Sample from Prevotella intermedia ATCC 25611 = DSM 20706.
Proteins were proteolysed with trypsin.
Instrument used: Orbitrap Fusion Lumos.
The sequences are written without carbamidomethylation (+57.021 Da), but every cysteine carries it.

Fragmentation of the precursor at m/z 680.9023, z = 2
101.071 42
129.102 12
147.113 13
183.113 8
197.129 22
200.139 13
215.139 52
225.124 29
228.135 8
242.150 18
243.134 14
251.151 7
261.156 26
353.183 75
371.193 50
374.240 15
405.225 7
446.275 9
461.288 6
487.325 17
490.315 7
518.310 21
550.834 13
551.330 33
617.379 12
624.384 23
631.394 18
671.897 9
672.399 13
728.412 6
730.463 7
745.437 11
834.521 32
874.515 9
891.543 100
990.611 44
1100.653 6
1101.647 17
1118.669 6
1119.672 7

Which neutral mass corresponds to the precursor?
Multiplying (m/z − 1.00728) by 2 gives a neutral mass of 1359.790 Da.

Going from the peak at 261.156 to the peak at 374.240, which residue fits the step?
For a gap of 113.084, the match is leucine or isoleucine (L/I), with residue mass 113.084.

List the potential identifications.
{"ELQVGPLHLLNK": "confident"}

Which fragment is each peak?
891.543,y8
353.183,b3-H2O
215.139,a2
371.193,b3
990.611,y9
101.071,imm. Q
551.330,y10-NH3(2+)
834.521,y7
225.124,b2-H2O
261.156,y2
624.384,y5
242.150,LQ internal
1101.647,y10-NH3
487.325,y4
374.240,y3
243.134,b2
550.834,b10(2+)
200.139,QV-CO internal
672.399,precursor-H2O(2+) M+1
147.113,y1
129.102,y1-H2O
874.515,y8-NH3
671.897,precursor-H2O(2+)
446.275,y8(2+)
228.135,QV internal
405.225,GPLH internal
251.151,LH internal
1119.672,y10 M+1
1100.653,b10
1118.669,y10
461.288,PLHL internal

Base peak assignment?
Assignment for m/z 891.543: y8, i.e. the last 8 residues (GPLHLLNK), charge 1+.